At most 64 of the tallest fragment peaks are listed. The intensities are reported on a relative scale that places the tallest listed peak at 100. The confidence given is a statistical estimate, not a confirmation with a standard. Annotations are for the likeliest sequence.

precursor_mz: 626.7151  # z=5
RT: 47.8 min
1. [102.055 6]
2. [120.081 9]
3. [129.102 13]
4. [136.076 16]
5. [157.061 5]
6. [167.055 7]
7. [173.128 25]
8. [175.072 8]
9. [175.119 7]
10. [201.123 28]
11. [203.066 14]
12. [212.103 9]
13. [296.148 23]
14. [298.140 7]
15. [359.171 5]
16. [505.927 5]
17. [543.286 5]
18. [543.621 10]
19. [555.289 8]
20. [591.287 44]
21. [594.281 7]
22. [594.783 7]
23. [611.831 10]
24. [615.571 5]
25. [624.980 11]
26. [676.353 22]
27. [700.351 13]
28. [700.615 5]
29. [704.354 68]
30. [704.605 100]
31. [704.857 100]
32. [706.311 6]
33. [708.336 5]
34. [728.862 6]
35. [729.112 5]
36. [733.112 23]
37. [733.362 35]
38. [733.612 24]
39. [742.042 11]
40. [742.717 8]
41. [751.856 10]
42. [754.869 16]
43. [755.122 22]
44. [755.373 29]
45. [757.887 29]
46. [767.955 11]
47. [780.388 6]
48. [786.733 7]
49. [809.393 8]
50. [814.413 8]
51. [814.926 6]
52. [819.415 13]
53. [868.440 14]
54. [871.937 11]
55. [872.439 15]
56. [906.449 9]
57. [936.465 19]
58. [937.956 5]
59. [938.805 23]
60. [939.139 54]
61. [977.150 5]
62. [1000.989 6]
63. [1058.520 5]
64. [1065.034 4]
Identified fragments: 175.119: y1 +R, 591.287: y5, 296.148: y5(2+), 706.311: y6 +D, 555.289: y9(2+) +FKK, 611.831: y10(2+) +L, 676.353: y11(2+) +E, 757.887: y12(2+) +Y, 543.286: y13(3+) +L, 871.937: y14(2+) +D, 936.465: y15(2+) +E, 1000.989: y16(2+) +E, 819.415: y20(3+), 868.440: y21(3+) +F, 906.449: y22(3+) +N, 938.805: y23(3+) +P, 977.150: y24(3+) +D, 201.123: b2 +IS, 751.856: b13(2+), 298.140: b3-18, 755.373: b7-18, 173.128: a2, 359.171: internal-PNF, 102.055: E immonium, 120.081: F immonium, 136.076: Y immonium, 872.439: y14(2+) isotope, 939.139: y23(3+) isotope
What it could be:
1. ISDPNFVKDLEEDLYELFKKDPGFDR: 0.99
Molecular formula: C143H213N33O46
Mass error: +1.6 ppm

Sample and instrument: Organism: Homo sapiens. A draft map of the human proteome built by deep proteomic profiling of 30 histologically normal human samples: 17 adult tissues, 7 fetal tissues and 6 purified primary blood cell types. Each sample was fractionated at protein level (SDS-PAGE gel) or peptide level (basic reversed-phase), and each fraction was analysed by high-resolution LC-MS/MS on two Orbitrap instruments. Experimental condition: clinical group: histologically normal; time: fetal; material: ovary; extract: basic reversed-phase peptide fractionation; method: basic reversed-phase fractionation, LTQ Orbitrap Velos; fraction: 15. Enzyme used for proteolysis: trypsin. Precursors were fragmented using HCD.